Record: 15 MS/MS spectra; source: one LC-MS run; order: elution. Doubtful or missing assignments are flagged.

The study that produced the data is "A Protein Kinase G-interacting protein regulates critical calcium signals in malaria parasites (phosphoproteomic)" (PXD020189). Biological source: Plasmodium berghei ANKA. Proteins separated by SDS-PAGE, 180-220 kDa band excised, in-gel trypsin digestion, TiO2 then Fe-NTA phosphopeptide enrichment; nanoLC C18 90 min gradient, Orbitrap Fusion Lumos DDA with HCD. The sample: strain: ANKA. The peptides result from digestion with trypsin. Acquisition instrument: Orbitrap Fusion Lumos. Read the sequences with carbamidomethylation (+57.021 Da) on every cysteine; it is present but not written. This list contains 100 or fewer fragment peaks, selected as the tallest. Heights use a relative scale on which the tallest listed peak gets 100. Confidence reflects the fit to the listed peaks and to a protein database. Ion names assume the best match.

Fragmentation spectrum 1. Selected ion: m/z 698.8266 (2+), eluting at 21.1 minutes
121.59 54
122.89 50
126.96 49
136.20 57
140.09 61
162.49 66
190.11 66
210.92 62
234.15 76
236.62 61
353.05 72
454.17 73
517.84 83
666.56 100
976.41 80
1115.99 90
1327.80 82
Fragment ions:
- y2 +SK, 234.15
- b4, 454.17
Sequence: DNSHPNTNPSVSK
Posterior probability: 60%
Other contenders: anything else (confidence 40%)

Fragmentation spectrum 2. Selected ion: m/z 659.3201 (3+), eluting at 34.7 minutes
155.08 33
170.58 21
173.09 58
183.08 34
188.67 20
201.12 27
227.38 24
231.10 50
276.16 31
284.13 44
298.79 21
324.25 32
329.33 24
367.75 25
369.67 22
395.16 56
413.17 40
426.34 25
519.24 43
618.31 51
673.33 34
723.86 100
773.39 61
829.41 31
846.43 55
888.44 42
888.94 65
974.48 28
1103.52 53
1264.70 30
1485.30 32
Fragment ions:
- y2 +EK, 276.16
- y4 +NE, 519.24
- y5 +V, 618.31
- y7 +EV, 846.43
- y8 +Q, 974.48
- y9 +E, 1103.52
- y11²⁺ +NK, 673.33
- y12²⁺ +T, 723.86
- y13²⁺ +V, 773.39
- y15²⁺ +TE, 888.44
- y7-NH3, 829.41
- b2-H2O, 183.08
- b3-H2O, 284.13
- b4-H2O, 413.17
- a2, 173.09
- int. VT, 201.12
- int. TE, 231.10
- y15²⁺ M+1, 888.94
Sequence: EATEVTNKEQEVVNEEK
Posterior probability: 99%
Calculated monoisotopic mass: 1974.9382 Da; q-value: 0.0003; Source protein: Dynein heavy chain, putative (PBANKA_0507300, A0A509AIQ6); Order not shown by the fragments: E1-A2, T3-E4, N7-K8, E11-V12, N14-E15, E16-K17

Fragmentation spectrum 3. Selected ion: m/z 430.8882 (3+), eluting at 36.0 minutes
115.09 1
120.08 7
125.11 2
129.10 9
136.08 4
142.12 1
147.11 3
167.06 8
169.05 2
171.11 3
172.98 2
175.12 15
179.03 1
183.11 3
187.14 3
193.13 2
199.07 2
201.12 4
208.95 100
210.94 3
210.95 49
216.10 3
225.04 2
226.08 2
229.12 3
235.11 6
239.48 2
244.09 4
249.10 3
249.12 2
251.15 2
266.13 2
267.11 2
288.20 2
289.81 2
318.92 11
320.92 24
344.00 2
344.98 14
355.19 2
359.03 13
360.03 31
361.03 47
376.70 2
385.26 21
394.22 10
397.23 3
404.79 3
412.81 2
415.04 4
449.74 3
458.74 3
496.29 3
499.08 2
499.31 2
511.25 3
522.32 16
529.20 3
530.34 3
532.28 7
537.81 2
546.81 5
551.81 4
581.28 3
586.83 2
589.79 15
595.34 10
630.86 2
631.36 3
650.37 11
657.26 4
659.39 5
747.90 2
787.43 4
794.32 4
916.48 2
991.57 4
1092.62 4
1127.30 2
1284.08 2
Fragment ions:
- y1 +K, 147.11
- y5, 650.37
- y6 +H, 787.43
- y6²⁺, 394.22
- y7 +E, 916.48
- y7²⁺, 458.74
- y7-H2O²⁺, 449.74
- b4-NH3²⁺, 244.09
- imm. F, 120.08
Sequence: KMDEHDFIKK
Posterior probability: 90%
Calculated monoisotopic mass: 1289.6438 Da; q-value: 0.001; Source protein: Uncharacterized protein (PBANKA_1438500, A0A509AS79); Order not shown by the fragments: K1-D3, D6-K9

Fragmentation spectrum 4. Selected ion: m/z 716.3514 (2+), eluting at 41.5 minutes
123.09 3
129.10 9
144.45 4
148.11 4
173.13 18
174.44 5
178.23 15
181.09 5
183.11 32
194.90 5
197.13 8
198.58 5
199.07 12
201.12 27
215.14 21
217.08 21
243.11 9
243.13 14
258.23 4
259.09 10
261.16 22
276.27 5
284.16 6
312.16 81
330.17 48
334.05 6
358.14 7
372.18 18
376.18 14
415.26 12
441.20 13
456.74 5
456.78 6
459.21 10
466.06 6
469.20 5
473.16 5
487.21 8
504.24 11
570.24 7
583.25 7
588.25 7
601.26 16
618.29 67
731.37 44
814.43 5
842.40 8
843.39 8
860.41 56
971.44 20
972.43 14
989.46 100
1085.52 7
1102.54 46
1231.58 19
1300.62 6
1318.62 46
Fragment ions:
- y2 +NK, 261.16
- y3 +D, 376.18
- y4 +Q, 504.24
- y5 +N, 618.29
- y6 +I, 731.37
- y7 +E, 860.41
- y8 +E, 989.46
- y9 +I, 1102.54
- y10 +E, 1231.58
- y11 +S, 1318.62
- b2 +IS, 201.12
- b3 +E, 330.17
- b7, 814.43
- y1-H2O, 129.10
- y4-NH3, 487.21
- y5-NH3, 601.26
- y7-H2O, 842.40
- y7-NH3, 843.39
- y8-H2O, 971.44
- y8-NH3, 972.43
- y9-NH3, 1085.52
- y11-H2O, 1300.62
- b2-H2O, 183.11
- b3-H2O, 312.16
- a2, 173.13
- int. SE-H2O, 199.07
- int. EI-CO, 215.14
- int. SE, 217.08
- int. NQ, 243.11
- int. EI, 243.13
- int. EE, 259.09
- int. NQD, 358.14
- int. EIE, 372.18
- int. SEIE, 459.21
Sequence: ISEIEEINQDNK
Posterior probability: 99%
Calculated monoisotopic mass: 1430.6889 Da; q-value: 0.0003; Source protein: Kinesin, putative (PBANKA_1458800, A0A509AVN2); Order not shown by the fragments: N11-K12

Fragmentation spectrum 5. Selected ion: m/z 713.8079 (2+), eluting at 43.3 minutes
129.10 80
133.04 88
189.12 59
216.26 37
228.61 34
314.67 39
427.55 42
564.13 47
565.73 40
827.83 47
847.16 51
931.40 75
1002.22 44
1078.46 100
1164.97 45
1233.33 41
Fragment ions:
- y2 +AV, 189.12
- b8, 931.40
- b9 +F, 1078.46
- imm. C(cam), 133.04
Sequence: LKGDNECNFCAV
Posterior probability: 90%
Calculated monoisotopic mass: 1425.6017 Da; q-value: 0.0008; Source protein: Serine repeat antigen 2 (PBANKA_0305000, A0A509AHK5); Order not shown by the fragments: L1-N8, A11-V12

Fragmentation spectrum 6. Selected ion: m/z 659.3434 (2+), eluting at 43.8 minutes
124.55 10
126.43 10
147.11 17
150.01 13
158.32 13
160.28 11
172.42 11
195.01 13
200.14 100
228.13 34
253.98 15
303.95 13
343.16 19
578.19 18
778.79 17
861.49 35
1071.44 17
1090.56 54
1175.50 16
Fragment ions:
- y1 +K, 147.11
- y7, 861.49
- y9 +DN, 1090.56
- b2 +NI, 228.13
- b3 +D, 343.16
- a2, 200.14
Sequence: NIDNPNQIYVK
Posterior probability: 90%
Calculated monoisotopic mass: 1316.6725 Da; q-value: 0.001; Source protein: CCR4-NOT transcription complex subunit 1, putative (PBANKA_0943100, A0A509AIX9); Order not shown by the fragments: N1-I2, P5-V10

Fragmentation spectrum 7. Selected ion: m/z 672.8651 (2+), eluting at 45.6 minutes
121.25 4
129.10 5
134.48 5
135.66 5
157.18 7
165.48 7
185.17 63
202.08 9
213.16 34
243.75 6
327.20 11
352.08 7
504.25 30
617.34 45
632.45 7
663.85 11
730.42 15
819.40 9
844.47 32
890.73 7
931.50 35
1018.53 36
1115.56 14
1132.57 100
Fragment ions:
- y4, 504.25
- y5 +L, 617.34
- y6 +L, 730.42
- y7 +N, 844.47
- y8 +S, 931.50
- y9 +S, 1018.53
- y10 +N, 1132.57
- b2 +LV, 213.16
- b3 +N, 327.20
- y10-NH3, 1115.56
- a2, 185.17
- int. NS, 202.08
Sequence: LVNSSNLLNTNR
Posterior probability: 99%
Calculated monoisotopic mass: 1343.7157 Da; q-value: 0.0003; Source protein: Dynein heavy chain, putative (PBANKA_0214000, A0A509ADV1); Order not shown by the fragments: L1-V2, N9-R12

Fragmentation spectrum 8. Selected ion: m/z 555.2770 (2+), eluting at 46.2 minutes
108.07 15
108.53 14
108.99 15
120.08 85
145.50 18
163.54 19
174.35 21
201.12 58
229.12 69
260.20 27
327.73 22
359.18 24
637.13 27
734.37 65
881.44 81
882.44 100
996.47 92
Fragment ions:
- y2 +LK, 260.20
- y7, 734.37
- y8 +F, 881.44
- y9 +D, 996.47
- b2 +ID, 229.12
- a2, 201.12
- imm. F, 120.08
Sequence: IDFGSNSELK
Posterior probability: 90%
Calculated monoisotopic mass: 1108.5401 Da; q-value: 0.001; Source protein: Serine/threonine protein kinase, putative (PBANKA_1306900, A0A509AP72); Order not shown by the fragments: G4-E8, L9-K10

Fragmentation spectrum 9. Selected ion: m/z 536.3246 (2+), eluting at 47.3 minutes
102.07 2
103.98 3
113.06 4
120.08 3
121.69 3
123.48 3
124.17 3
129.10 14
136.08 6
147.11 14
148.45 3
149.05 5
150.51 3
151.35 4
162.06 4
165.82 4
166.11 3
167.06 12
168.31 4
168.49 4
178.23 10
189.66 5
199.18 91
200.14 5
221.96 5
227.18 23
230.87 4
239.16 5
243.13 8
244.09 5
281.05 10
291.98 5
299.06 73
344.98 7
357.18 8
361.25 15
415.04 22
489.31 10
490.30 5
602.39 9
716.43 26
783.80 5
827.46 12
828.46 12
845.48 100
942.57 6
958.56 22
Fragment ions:
- y1 +K, 147.11
- y3 +TL, 361.25
- y4 +Q, 489.31
- y5 +I, 602.39
- y6 +N, 716.43
- y7 +E, 845.48
- y8 +I, 958.56
- b2 +II, 227.18
- y1-H2O, 129.10
- y7-H2O, 827.46
- a2, 199.18
- int. IE, 243.13
- int. EN, 244.09
- int. IEN, 357.18
Sequence: IIENIQTLK
Posterior probability: 99%
Calculated monoisotopic mass: 1070.6336 Da; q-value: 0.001; Source protein: CFAP65-like ninth Ig-like domain-containing protein (PBANKA_0925700, A0A509AQ06); Order not shown by the fragments: T7-L8

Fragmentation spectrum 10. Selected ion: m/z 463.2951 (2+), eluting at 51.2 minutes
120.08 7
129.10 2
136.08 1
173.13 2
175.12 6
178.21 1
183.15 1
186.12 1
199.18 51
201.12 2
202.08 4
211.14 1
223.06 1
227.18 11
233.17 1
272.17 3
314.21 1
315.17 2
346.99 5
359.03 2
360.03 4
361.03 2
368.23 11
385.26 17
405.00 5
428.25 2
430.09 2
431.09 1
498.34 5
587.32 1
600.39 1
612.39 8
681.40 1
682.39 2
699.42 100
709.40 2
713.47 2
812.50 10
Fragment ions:
- y1 +R, 175.12
- y3 +PI, 385.26
- y4 +I, 498.34
- y5 +N, 612.39
- y6 +S, 699.42
- y7 +I, 812.50
- b2 +LI, 227.18
- b3 +S, 314.21
- b4 +N, 428.25
- y3-NH3, 368.23
- y6-H2O, 681.40
- y6-NH3, 682.39
- a2, 199.18
- int. IS-CO, 173.13
- int. IP-CO, 183.15
- int. IS, 201.12
- int. SN, 202.08
- int. IP, 211.14
- int. ISN, 315.17
Sequence: LISNIPIR
Posterior probability: 99%
Calculated monoisotopic mass: 924.5757 Da; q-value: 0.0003; Source protein: Dynein heavy chain, putative (PBANKA_0416100, A0A509AED0); Order not shown by the fragments: P6-I7

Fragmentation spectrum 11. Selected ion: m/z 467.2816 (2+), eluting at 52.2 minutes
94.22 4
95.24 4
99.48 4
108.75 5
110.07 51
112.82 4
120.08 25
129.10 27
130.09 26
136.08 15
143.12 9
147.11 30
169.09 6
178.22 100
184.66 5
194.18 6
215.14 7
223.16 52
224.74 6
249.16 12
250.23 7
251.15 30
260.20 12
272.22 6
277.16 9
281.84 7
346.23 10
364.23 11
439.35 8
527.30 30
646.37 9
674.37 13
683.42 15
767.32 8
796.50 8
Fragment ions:
- y1 +K, 147.11
- y2 +L, 260.20
- y5 +IYF, 683.42
- y6 +I, 796.50
- b2 +HI, 251.15
- b3 +I, 364.23
- b4 +Y, 527.30
- b5 +F, 674.37
- y1-H2O, 129.10
- y1-NH3, 130.09
- y4-NH3²⁺, 277.16
- b3-H2O, 346.23
- a2, 223.16
- a5, 646.37
- imm. H, 110.07
- imm. F, 120.08
- imm. Y, 136.08
Sequence: HIIYFLK
Posterior probability: 99%
Calculated monoisotopic mass: 932.5484 Da; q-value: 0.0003; Order not shown by the fragments: none

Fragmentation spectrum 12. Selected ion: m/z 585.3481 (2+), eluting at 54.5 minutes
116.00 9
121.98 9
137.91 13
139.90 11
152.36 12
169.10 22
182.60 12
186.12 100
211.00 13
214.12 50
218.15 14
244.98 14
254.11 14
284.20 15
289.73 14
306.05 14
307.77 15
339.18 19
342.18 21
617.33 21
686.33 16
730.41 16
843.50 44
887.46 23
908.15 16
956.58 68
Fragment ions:
- y5, 617.33
- y6 +I, 730.41
- y7 +L, 843.50
- y8 +I, 956.58
- b2 +NV, 214.12
- a2, 186.12
- int. INN, 342.18
Sequence: NVILINNIEK
Posterior probability: 90%
Calculated monoisotopic mass: 1168.6816 Da; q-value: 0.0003; Source protein: 1-phosphatidylinositol 4-kinase (PBANKA_1109400, A0A509AKC0); Order not shown by the fragments: N1-V2, N6-K10

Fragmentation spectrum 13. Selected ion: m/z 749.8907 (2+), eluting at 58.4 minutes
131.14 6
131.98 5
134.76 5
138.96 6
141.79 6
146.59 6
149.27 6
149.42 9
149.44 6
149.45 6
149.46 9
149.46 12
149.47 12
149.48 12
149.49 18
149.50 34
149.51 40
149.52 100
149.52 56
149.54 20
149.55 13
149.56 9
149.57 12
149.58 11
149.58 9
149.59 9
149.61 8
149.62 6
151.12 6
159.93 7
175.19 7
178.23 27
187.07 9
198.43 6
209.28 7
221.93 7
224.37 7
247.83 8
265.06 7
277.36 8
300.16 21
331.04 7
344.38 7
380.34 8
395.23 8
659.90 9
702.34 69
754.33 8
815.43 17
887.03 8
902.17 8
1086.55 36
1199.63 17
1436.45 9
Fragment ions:
- y6, 702.34
- y7 +L, 815.43
- y10 +GDV, 1086.55
- y11 +I, 1199.63
- b2 +EG, 187.07
- b3 +I, 300.16
- b4-H2O, 395.23
Sequence: EGIIGDVLPENNTK
Posterior probability: 90%
Calculated monoisotopic mass: 1497.7675 Da; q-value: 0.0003; Source protein: Cilia- and flagella-associated protein 61 N-terminal domain-containing protein (PBANKA_1450400, A0A509ASL6); Order not shown by the fragments: E1-G2, G5-V7, P9-K14

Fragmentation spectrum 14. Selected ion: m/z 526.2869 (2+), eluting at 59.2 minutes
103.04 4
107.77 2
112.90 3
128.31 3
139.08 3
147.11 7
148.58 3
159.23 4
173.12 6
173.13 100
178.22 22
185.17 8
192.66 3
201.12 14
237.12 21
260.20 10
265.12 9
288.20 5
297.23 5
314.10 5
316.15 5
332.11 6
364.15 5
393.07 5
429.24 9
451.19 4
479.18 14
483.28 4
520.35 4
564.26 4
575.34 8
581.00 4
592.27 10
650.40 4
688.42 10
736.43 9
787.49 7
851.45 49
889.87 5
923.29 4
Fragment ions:
- y1 +K, 147.11
- y2 +L, 260.20
- y4 +FI, 520.35
- y6 +SE, 736.43
- y7 +D, 851.45
- b2 +SL, 201.12
- b3 +D, 316.15
- a2, 173.13
- int. DSE-H2O, 314.10
- int. DSE, 332.11
- int. SEF, 364.15
- int. DSEF, 479.18
Sequence: SLDSEFILK
Posterior probability: 99%
Calculated monoisotopic mass: 1050.5597 Da; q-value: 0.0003; Source protein: Ubiquitin carboxyl-terminal hydrolase, putative (PBANKA_0210600, A0A509AEF7); Order not shown by the fragments: S1-L2, S4-E5, F6-I7

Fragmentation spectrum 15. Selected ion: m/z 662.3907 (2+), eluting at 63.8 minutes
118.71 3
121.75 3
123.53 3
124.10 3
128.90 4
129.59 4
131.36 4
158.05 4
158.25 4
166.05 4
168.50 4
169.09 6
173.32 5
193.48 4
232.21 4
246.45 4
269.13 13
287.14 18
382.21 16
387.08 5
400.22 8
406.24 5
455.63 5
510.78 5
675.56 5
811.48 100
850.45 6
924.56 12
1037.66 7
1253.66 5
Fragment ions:
- y7, 811.48
- y7²⁺, 406.24
- y8 +I, 924.56
- y9 +L, 1037.66
- b3 +ANT, 287.14
- b4 +L, 400.22
- b3-H2O, 269.13
- b4-H2O, 382.21
Sequence: ANTLIPLQNALR
Posterior probability: 90%
Calculated monoisotopic mass: 1322.7670 Da; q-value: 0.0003; Source protein: Glideosome-associated connector (PBANKA_1137800, A0A509APX7); Order not shown by the fragments: A1-T3, P6-R12